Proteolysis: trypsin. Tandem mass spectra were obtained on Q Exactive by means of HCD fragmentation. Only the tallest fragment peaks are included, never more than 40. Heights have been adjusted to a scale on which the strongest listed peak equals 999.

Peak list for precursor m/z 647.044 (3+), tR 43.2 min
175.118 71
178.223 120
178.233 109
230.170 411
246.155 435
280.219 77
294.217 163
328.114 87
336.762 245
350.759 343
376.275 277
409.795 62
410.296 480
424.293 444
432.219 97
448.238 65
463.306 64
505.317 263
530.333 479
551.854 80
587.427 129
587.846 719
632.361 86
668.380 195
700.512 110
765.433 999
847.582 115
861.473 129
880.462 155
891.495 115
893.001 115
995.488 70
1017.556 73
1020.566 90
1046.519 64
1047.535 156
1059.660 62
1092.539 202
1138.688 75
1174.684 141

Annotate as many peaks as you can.
tag ion 230.17
b1²⁺ 294.22
internal-PDD 328.11
b2²⁺ 350.76
y1 376.28
b3²⁺ 424.29
y5-NH3²⁺ 432.22
y2 505.32
b5²⁺ 530.33
b1 587.43
b6²⁺ 587.85
y3 668.38
b2 700.51
y4 765.43
b3 847.58
y5 880.46
y6 995.49
b5 1059.66
y7 1092.54
b6 1174.68

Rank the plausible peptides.
(tmt)-K(tmt)LFPDDPYEK(tmt) [very strong, 99%]

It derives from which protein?
Glutathione S-transferase omega-1 (Gsto1, Q9Z339), residues 101 to 110.

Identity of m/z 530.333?
m/z 530.333 is b5²⁺: the first 5 residues (KLFPD), charge 2+.

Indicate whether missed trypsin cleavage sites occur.
1, C-terminal to K1.

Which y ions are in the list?
y1, y2, y3, y4, y5, y6 and y7.